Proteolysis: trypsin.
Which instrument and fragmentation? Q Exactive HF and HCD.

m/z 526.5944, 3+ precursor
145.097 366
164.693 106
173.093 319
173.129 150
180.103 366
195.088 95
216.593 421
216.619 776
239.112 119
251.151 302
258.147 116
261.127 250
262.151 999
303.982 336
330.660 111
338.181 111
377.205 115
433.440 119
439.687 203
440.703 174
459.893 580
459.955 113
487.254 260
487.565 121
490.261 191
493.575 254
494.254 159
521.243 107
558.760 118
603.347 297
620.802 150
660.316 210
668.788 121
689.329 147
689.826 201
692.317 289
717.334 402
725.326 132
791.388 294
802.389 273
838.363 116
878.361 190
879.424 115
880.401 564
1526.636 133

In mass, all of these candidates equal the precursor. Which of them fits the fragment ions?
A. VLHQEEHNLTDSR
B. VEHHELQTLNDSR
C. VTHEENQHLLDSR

Option C, VTHEENQHLLDSR.

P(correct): 0.99
Annotation: 262.151 is y2; 490.261 is y4; 603.347 is y5; 620.802 is y10^2+; 689.329 is y11^2+; 493.575 is y12^3+; 338.181 is b3; 838.363 is b7; 173.129 is a2; 689.826 is y11^2+ isotope